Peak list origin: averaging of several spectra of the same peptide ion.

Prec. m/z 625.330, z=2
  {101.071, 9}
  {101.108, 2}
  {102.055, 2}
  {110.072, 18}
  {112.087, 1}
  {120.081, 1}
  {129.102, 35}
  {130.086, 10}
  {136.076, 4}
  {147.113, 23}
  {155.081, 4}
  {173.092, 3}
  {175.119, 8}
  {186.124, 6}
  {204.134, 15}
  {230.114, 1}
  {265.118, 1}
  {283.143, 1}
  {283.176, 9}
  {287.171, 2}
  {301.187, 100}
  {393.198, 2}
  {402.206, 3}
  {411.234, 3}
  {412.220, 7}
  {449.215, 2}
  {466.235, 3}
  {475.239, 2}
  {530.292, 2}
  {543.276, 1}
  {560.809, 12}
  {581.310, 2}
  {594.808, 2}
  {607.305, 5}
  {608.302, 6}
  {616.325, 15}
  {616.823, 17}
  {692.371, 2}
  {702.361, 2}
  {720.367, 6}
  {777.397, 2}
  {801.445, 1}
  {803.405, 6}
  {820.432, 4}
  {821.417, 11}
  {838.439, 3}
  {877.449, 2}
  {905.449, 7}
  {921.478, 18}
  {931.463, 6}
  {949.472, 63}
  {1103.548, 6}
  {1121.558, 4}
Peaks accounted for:
mz,ion
301.187,y(3)
949.472,b(8)
129.102,y(1)-18
147.113,y(1)
921.478,a(8)
616.823,p-17^2
204.134,y(2)
616.325,p-18^2
560.809,y(10)^2
821.417,b(7)
130.086,y(1)-17
101.071,imm Q
283.176,y(3)-18
412.220,y(4)-17
720.367,b(6)
931.463,b(8)-18
803.405,b(7)-18
1103.548,b(10)
186.124,y(2)-18
155.081,internal PG
136.076,imm Y
411.234,y(4)-18
466.235,b(8)-18^2
402.206,b(7)-18^2
475.239,b(8)^2
692.371,a(6)
449.215,b(3)
702.361,b(6)-18
102.055,a(1)
530.292,y(5)
101.108,imm K
265.118,a(2)
283.143,internal QPG
543.276,b(10)-18^2
230.114,internal TQ
801.445,y(8)
112.087,imm R-17
Sequences that fit:
1. EYRGTLTQPGK [0.99]
Molecular formula: C54H88N16O18
Intensity explained: 85%
Bond coverage: 7 of 10
From protein: Glutamine--tRNA ligase (glnS, P00962)
Protein positions: 132-142
Species: Escherichia coli
Order not fixed by the main ion series: Y2-R3, G4-L6

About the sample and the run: The biological material was derived from Escherichia coli. Fragmentation method: HCD.